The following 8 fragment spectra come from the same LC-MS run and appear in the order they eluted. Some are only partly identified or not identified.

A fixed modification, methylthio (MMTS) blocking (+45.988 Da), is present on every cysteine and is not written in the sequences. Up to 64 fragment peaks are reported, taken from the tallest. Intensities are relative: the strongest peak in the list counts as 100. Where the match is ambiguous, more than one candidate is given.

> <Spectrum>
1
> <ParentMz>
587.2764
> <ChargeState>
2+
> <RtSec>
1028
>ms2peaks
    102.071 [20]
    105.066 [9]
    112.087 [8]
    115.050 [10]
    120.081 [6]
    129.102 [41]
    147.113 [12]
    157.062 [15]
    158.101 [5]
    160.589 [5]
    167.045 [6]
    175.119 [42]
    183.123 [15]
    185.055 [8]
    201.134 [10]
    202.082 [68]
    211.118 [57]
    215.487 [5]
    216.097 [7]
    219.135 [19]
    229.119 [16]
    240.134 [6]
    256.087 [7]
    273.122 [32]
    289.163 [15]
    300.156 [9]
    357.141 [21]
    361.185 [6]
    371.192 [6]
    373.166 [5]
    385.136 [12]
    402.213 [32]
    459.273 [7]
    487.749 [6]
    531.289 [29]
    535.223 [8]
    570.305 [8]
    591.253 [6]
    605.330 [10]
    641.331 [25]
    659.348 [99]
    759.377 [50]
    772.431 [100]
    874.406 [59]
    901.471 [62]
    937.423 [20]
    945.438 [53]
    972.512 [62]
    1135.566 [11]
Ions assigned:
| m/z | ion |
|---|---|
| 175.119 | y1 +R |
| 459.273 | y4 +NAV |
| 759.377 | y7 +GNE |
| 874.406 | y8 +D |
| 945.438 | y9 +A |
| 229.119 | b2 +(+42.01)-SV |
| 300.156 | b3 +A |
| 570.305 | y5-H2O |
| 371.192 | y7-H2O^2 |
| 112.087 | immonium R-NH3 |
Matches:
- (+42.01)-SVADGNENAVR, 0.70

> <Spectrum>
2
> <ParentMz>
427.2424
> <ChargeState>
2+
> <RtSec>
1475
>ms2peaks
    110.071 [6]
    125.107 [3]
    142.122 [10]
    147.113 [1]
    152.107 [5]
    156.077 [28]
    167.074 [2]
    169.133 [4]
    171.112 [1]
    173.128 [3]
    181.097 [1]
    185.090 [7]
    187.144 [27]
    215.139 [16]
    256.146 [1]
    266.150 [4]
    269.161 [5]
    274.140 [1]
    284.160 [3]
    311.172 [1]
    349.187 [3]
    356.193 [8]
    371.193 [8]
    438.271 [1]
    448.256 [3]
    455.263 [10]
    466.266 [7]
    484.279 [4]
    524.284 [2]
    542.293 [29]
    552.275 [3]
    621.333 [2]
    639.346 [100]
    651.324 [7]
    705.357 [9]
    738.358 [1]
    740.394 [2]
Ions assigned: none
Matches: no peptide assigned

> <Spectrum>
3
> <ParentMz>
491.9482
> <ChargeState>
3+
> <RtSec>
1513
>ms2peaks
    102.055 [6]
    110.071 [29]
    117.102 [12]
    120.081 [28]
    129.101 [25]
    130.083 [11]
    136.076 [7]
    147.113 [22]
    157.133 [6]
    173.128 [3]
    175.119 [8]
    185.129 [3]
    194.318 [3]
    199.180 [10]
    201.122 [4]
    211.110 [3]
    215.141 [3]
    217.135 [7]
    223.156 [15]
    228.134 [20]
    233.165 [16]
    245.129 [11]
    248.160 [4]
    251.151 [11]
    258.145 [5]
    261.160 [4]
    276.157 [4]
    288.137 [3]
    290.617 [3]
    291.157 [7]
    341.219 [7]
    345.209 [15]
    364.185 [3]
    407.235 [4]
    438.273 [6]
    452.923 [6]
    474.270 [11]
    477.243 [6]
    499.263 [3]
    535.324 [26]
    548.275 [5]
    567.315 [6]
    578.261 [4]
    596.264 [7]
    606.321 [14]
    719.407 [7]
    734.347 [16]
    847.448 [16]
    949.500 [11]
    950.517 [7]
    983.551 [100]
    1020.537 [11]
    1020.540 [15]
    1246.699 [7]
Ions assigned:
| m/z | ion |
|---|---|
| 175.119 | y1 +R |
| 606.321 | y5 |
| 719.407 | y6 +I |
| 949.500 | y8 +TE |
| 1020.537 | y9 +A |
| 567.315 | y10^2 +L |
| 1246.699 | y11 +L |
| 228.134 | b2 +VQ |
| 341.219 | b3 +L |
| 211.110 | b2-NH3 |
| 102.055 | immonium E |
Matches:
- VQLLATEISEKSR, 0.98
Modifications: none
Calculated monoisotopic mass: 1472.8199 Da
Intensity explained: 17%
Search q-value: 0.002

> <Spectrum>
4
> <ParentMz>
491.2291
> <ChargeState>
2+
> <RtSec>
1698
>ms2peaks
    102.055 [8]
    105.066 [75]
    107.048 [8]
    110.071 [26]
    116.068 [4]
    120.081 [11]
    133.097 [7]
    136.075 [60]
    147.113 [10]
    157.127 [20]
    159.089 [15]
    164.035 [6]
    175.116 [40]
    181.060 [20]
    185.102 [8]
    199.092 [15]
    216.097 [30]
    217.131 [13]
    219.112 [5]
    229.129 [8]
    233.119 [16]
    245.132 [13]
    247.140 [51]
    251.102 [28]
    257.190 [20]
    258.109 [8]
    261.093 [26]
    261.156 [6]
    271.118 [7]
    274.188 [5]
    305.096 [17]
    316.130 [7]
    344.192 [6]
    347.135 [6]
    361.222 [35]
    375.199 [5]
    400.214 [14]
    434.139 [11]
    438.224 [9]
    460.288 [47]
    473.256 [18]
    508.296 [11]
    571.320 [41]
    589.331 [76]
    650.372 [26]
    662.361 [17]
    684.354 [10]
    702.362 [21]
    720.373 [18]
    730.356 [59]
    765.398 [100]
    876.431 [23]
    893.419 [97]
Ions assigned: none
Matches: unidentified

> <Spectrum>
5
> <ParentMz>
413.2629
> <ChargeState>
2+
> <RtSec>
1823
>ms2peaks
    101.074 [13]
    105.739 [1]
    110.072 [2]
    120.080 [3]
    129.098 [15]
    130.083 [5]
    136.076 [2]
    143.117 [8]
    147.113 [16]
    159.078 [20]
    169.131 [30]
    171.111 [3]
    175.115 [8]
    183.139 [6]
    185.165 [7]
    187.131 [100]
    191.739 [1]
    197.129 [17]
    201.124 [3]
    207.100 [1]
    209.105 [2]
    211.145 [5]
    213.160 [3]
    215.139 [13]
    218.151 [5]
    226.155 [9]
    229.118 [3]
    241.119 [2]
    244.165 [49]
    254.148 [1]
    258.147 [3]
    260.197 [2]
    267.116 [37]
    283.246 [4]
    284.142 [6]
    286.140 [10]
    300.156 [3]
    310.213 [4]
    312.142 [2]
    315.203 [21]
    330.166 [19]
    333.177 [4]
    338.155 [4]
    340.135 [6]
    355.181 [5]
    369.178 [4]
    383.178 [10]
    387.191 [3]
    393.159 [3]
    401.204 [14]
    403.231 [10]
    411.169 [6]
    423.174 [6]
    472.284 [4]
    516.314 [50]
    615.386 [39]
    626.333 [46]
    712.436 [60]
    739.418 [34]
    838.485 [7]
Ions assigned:
| m/z | ion |
|---|---|
| 403.231 | y3 +VER |
| 516.314 | y4 +I |
| 615.386 | y5 +V |
| 712.436 | y6 +P |
| 211.145 | b2 +IP |
| 310.213 | b3 +V |
Matches:
- IPVIVER, 0.25
- LPVIVER, 0.25
Leucine and isoleucine cannot be told apart here.

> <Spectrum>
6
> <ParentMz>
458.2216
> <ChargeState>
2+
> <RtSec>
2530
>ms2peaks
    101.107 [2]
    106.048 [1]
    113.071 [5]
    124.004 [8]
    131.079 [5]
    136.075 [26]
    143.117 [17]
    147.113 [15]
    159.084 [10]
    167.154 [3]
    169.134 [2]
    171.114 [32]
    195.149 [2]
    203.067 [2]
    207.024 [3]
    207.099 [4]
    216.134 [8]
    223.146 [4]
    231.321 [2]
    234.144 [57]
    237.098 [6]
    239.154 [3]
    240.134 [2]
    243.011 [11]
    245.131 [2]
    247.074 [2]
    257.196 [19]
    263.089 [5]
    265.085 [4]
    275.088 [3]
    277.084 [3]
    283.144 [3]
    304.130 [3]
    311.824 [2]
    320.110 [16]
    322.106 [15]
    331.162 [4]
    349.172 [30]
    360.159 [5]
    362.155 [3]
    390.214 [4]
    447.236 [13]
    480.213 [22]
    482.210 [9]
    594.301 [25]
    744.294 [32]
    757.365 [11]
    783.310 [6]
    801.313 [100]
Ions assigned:
| m/z | ion |
|---|---|
| 147.113 | y1 +K |
| 390.214 | y3 +GW |
| 447.236 | y4 +G |
| 594.301 | y5 +F |
| 757.365 | y6 +Y |
| 304.130 | b3-H2O |
| 131.079 | a2 |
| 101.107 | immonium K |
| 136.075 | immonium Y |
Matches:
- GTYFGGWK, 0.90
Modifications: none
Calculated monoisotopic mass: 914.4287 Da
Intensity explained: 18%
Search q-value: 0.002

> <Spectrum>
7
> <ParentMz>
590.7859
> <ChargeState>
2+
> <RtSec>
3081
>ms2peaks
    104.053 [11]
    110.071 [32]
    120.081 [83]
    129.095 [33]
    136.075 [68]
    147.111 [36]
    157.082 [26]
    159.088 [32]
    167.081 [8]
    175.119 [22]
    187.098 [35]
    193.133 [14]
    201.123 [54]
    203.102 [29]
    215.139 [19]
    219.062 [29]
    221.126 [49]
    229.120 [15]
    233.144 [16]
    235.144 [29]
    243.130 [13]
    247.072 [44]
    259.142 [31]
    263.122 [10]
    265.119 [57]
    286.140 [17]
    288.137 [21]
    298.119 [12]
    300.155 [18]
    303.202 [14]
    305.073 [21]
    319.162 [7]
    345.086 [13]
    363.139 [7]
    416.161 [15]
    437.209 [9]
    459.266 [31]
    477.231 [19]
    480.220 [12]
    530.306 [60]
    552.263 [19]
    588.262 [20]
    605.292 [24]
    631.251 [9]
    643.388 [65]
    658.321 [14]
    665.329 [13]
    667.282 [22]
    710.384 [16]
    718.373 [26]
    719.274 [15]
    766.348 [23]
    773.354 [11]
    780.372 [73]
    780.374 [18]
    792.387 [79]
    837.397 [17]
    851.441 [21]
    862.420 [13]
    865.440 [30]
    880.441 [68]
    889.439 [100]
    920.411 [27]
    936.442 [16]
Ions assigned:
| m/z | ion |
|---|---|
| 147.111 | y1 +K |
| 319.162 | y3 +GD |
| 477.231 | y5 +SA |
| 605.292 | y6 +Q |
| 718.373 | y7 +L |
| 865.440 | y8 +F |
| 862.420 | b7 |
| 588.262 | y6-NH3 |
| 298.119 | b2-H2O |
| 773.354 | b6-H2O |
| 288.137 | a2 |
| 120.081 | immonium F |
Matches:
- EWFLQSAGDK, 0.90
Modifications: none
Calculated monoisotopic mass: 1179.5560 Da
Intensity explained: 17%
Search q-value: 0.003

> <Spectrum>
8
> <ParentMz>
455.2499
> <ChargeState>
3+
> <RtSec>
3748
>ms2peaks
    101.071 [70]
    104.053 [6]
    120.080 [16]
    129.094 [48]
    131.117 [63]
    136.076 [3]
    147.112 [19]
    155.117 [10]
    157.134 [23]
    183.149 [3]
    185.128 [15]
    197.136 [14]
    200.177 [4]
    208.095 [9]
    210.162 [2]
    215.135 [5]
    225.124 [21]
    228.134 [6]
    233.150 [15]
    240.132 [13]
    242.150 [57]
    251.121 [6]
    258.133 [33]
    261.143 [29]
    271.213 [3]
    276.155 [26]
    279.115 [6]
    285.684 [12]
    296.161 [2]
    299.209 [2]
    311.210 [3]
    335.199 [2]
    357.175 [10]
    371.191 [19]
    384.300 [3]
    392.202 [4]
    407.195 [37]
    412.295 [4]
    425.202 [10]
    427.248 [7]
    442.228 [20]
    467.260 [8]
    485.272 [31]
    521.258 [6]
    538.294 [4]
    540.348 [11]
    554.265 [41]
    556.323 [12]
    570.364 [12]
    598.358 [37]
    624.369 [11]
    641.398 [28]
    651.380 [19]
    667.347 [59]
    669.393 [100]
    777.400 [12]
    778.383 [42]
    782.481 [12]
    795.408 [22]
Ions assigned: none
Matches: no reliable match

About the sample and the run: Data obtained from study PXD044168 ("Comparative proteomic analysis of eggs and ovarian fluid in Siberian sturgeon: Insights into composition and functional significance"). The sample was sourced from Acipenser baerii. Comparative proteomic study of eggs and ovarian fluid collected from the same five hormonally stimulated Siberian sturgeon females in the spawning season. The aim was to characterise the protein composition of both materials and identify differentially abundant proteins and their functions. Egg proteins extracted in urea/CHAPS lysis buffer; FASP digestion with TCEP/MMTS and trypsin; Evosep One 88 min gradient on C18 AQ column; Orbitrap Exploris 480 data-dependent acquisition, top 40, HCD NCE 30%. enzyme=trypsin. Spectra from Orbitrap Exploris 480.